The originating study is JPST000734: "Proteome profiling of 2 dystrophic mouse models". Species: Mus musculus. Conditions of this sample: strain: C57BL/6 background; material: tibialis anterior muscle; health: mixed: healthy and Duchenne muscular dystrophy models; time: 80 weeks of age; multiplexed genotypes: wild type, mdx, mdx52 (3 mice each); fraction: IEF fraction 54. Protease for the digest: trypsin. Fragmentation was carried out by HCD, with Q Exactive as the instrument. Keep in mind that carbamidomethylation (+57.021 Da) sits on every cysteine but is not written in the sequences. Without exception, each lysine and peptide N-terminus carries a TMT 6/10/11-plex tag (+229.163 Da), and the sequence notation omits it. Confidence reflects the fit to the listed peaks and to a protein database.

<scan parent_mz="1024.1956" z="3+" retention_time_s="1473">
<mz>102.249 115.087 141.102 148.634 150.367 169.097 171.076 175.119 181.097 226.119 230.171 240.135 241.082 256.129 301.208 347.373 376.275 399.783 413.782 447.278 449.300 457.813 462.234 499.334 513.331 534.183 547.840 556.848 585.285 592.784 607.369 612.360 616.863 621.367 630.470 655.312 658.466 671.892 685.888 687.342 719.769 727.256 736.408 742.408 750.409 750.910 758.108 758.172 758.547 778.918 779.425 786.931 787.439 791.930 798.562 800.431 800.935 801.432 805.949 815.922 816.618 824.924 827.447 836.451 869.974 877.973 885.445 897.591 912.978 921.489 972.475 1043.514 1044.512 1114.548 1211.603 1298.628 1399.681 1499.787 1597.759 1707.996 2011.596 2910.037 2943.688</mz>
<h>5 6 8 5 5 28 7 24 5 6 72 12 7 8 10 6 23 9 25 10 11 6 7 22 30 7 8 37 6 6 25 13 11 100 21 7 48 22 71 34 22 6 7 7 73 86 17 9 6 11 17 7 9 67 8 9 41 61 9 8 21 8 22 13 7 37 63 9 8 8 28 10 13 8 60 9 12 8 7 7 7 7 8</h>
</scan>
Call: AKPAAQSEEETATSPAASPTPQSAER - secure
Molecular formula: C123[13C]8H214N34[15N]2O48
Theoretical neutral mass: 3069.5620 Da
Precursor error: +1.0 ppm
Explained intensity: 73%
Precursor neutral mass: 3069.565 Da
Order not shown by the fragments: P3-A4, P19-T20, P21-Q22, S23-E25
Assignments: 175.119 -> y(1), 462.234 -> y(4), 687.342 -> y(6), 885.445 -> y(8), 972.475 -> y(9), 1043.514 -> y(10), 1114.548 -> y(11), 1211.603 -> y(12), 1298.628 -> y(13), 1399.681 -> y(14), 301.208 -> b(1), 658.466 -> b(2), 413.782 -> b(4)++, 897.591 -> b(5), 449.300 -> b(5)++, 513.331 -> b(6)++, 556.848 -> b(7)++, 621.367 -> b(8)++, 685.888 -> b(9)++, 750.409 -> b(10)++, 800.935 -> b(11)++, 836.451 -> b(12)++, 547.840 -> b(7)-H2O++, 612.360 -> b(8)-H2O++, 791.930 -> b(11)-H2O++, 827.447 -> b(12)-H2O++, 877.973 -> b(13)-H2O++, 921.489 -> b(14)-H2O++, 630.470 -> a(2), 141.102 -> internal PA-CO, 169.097 -> internal PA, 226.119 -> internal PQ, 240.135 -> internal PAA, 256.129 -> internal SPA, 230.171 -> cleaved tag, 750.910 -> b(10)++ 13C, 801.432 -> b(11)++ 13C, 1044.512 -> y(10) 13C